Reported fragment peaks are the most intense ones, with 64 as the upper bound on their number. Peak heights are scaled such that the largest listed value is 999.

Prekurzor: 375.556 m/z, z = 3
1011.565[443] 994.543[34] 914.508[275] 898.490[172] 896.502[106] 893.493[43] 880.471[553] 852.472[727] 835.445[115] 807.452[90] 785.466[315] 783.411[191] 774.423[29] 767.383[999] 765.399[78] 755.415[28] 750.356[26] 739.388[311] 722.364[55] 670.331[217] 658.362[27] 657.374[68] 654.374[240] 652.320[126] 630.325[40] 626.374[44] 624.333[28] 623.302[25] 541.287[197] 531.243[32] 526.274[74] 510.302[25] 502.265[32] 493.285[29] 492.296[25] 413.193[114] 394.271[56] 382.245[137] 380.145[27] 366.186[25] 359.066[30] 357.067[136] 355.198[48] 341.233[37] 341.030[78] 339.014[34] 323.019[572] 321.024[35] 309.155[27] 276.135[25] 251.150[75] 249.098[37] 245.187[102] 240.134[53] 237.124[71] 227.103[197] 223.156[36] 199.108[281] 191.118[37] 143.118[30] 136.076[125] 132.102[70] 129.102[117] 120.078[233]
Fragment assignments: 132.102 -> y1+, 245.187 -> y2+, 355.198 -> PEK internal, 382.245 -> y3+, 413.193 -> FQH internal, 492.296 -> y4-H2O+, 502.265 -> PEKF internal, 510.302 -> y4+, 526.274 -> FQHI internal, 541.287 -> KFQH internal, 630.325 -> PEKFQ internal, 657.374 -> y5+, 767.383 -> PEKFQH internal, 785.466 -> y6+, 852.472 -> a7+, 880.471 -> b7+, 896.502 -> y7-H2O+, 914.508 -> y7+, 994.543 -> y8-NH3+, 1011.565 -> y8+
Candidates:
  IPEKFQHIL (almost certain)
Elemental formula: C54H85N13O13; Calculated mass: 1123.6390 Da; Bonds covered: 8 of 8; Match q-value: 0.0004; Organism: Homo sapiens; Precursor neutral mass: 1123.646 Da; Stretches of unproven order: none

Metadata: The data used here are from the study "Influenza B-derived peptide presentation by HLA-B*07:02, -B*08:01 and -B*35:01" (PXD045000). This sample is of Homo sapiens origin. Sample details: strain: C1R.B*35:01; material: B-lymphoblastoid cells; genotype: transfected with HLA-B*35:01; treatment: uninfected; extract: HLA class I peptides immunopurified with W6/32 antibody; fraction: pool 2. No protease step here; the peptides were measured undigested. The spectra were recorded on Q Exactive.